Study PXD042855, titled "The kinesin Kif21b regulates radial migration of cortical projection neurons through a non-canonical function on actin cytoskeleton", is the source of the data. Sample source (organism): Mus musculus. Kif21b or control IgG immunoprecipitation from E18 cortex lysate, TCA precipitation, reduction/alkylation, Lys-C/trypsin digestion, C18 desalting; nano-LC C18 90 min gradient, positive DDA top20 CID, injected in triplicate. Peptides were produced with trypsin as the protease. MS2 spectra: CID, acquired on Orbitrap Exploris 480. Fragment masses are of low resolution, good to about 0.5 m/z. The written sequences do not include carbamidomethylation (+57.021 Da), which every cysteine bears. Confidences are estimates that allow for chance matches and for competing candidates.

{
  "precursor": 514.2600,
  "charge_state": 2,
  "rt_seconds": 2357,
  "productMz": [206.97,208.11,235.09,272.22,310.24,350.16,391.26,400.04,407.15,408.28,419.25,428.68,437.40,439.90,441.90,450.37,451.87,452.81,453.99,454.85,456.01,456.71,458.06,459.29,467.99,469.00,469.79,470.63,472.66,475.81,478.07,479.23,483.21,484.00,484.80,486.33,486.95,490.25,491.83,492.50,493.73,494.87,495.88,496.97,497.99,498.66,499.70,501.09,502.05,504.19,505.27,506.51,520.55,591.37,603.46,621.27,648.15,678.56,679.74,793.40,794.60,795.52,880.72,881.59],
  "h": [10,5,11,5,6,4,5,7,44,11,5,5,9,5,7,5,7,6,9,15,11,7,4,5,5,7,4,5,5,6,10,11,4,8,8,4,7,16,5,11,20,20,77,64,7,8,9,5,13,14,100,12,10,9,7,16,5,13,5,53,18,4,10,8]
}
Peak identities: a2 at 206.97, b2 at 235.09, y2 at 310.24, b3 at 350.16, y3 at 407.15, y3 M+1 at 408.28, b4-H2O at 419.25, b5-H2O at 490.25, p-H2O^2 at 505.27, y4 at 520.55, y5 at 591.37, b6 at 621.27, y6 at 678.56, y6 M+1 at 679.74, y7 at 793.40, y7 M+1 at 794.60
First choice: FSDSALPYK [0.99]
Modified residues: none
Molecular formula: C48H70N10O15
Monoisotopic mass: 1026.5022 Da
Share of listed intensity explained: 40%
Protein match: eIF-2-alpha kinase GCN2 (Eif2ak4, Q9QZ05)
Location: 465-473
Species: Mus musculus
Stretches of unproven order: F1-S2, Y8-K9